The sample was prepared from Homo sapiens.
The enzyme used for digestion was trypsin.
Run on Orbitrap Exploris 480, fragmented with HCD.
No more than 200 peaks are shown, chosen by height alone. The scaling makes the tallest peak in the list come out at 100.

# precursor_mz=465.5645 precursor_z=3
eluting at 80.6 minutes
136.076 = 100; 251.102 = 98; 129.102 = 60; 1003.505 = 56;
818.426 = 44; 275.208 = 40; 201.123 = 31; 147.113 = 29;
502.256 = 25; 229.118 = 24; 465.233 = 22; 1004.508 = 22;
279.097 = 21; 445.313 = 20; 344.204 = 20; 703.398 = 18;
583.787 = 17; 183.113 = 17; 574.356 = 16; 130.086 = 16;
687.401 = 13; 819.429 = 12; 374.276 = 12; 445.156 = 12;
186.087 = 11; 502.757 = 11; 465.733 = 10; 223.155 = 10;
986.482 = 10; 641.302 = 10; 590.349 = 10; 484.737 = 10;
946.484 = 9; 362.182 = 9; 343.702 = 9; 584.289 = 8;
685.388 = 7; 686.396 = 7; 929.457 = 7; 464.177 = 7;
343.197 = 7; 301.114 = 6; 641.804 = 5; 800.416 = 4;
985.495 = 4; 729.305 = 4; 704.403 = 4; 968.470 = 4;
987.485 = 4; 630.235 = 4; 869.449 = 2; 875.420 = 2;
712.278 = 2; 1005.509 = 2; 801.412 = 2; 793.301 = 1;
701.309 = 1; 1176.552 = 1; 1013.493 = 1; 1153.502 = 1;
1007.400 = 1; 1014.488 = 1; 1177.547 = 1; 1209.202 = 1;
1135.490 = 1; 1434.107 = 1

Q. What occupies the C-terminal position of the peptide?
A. K = lysine.

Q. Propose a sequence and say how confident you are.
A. IDYGQDEEAVKK [very strong]

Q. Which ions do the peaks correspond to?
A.
129.102,y1-H2O
130.086,y1-NH3
136.076,imm(Y)
147.113,y1
186.087,internal GQ
201.123,a2
229.118,b2
251.102,internal DY-CO
275.208,y2
279.097,internal DY
301.114,internal GQD
343.197,y6-H2O^2
374.276,y3
445.156,internal DEEA
445.313,y4
464.177,internal DYGQ
502.256,y9^2
502.757,y9^2 13C
574.356,y5
583.787,y10^2
584.289,y10^2 13C
641.302,y11^2
641.804,y11^2 13C
685.388,y6-H2O
703.398,y6
704.403,y6 13C
800.416,y7-H2O
801.412,y7-H2O 13C
818.426,y7
819.429,y7 13C
929.457,y8-NH3
946.484,y8
985.495,y9-H2O
986.482,y9-NH3
987.485,y9-NH3 13C
1003.505,y9
1004.508,y9 13C
1005.509,y9 13C2

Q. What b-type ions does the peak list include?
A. b2.

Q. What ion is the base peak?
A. m/z 136.076 represents imm(Y), namely the immonium ion of tyrosine.

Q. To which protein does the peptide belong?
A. Poly [ADP-ribose] polymerase 1 (PARP1, P09874), residues 643 to 654.